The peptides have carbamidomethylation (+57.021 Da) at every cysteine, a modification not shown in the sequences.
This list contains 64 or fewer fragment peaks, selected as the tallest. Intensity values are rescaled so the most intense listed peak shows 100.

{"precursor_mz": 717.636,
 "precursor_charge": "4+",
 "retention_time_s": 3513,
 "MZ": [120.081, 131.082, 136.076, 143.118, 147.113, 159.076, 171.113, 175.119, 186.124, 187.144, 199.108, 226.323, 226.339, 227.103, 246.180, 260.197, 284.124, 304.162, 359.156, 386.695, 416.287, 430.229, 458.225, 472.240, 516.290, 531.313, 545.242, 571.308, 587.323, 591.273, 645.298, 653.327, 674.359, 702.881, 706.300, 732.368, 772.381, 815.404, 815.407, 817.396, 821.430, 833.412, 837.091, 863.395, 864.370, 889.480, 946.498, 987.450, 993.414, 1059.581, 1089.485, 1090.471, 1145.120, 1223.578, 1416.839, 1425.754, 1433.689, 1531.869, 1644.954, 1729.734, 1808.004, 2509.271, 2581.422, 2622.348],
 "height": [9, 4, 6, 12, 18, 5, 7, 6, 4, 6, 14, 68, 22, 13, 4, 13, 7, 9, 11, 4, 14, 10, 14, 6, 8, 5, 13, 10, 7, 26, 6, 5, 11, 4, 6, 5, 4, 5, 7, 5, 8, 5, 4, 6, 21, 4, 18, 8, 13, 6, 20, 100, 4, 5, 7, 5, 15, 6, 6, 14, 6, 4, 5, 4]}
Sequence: ASEEHLKQHYIDLKDRPFFPGLVK 90%
Formula: C133H203N35O36
Matched intensity: 17%
Backbone bonds with an ion: 9 of 23
Source protein: Nucleoside diphosphate kinase B (Nme2, P19804)
Protein positions: 43-66
Neutral mass: 2866.515 Da
Fragment matches: 147.113 is y1 +K, 246.180 is y2 +V, 416.287 is y4 +GL, 1416.839 is y12, 1531.869 is y13 +D, 1644.954 is y14 +I, 1808.004 is y15 +Y, 159.076 is b2 +AS, 1223.578 is b10, 2509.271 is b21, 837.091 is b21(3+), 2622.348 is b22 +L, 1433.689 is b12-H2O, 131.082 is a2, 120.081 is imm. F, 136.076 is imm. Y

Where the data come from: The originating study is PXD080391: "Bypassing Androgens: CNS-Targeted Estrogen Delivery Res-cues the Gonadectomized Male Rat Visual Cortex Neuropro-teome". The sample was prepared from Rattus norvegicus. Experimental condition: strain: Brown Norway; material: visual cortex. For digestion, trypsin was used. These spectra were measured on Orbitrap Exploris 480.